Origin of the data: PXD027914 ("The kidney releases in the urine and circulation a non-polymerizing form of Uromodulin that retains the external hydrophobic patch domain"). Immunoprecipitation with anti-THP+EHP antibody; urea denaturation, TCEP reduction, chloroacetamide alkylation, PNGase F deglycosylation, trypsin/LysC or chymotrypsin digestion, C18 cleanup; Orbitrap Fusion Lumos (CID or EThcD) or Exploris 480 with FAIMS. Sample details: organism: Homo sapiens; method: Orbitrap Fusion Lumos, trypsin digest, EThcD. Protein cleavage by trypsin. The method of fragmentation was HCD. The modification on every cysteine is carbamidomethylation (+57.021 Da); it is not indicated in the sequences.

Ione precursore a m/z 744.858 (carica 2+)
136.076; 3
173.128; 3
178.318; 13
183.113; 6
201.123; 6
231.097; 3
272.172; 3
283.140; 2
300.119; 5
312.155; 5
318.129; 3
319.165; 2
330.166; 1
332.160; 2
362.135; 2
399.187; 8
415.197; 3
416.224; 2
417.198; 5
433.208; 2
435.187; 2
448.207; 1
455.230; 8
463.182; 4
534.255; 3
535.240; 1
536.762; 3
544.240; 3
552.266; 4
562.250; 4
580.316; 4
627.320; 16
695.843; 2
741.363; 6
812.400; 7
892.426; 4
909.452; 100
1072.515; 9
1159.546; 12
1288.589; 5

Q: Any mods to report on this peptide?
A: No.

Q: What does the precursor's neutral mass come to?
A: Mass (neutral) 1487.701 Da, computed as (m/z − 1.00728) × 2.

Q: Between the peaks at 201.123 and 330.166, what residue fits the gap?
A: For a gap of 129.043, the match is glutamate (E), with residue mass 129.043.

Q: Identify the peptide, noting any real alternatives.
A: VTESYPANPNGSPR
Match probability: 99%

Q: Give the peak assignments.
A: imm Y (136.076), a2 (173.128), b2-H2O (183.113), b2 (201.123), internal TE (231.097), y2 (272.172), internal PAN (283.140), internal TES-H2O (300.119), b3-H2O (312.155), internal TES (318.129), b3 (330.166), internal YPA (332.160), b4-H2O (399.187), y4 (416.224), b4 (417.198), y9²⁺ (455.230), y10²⁺ (536.762), b5-H2O (562.250), y6 (627.320), y7 (741.363), y8 (812.400), y9-NH3 (892.426), y9 (909.452), y10 (1072.515), y11 (1159.546), y12 (1288.589)

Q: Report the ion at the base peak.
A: m/z 909.452 represents y9, namely the last 9 residues (PANPNGSPR), charge 1+.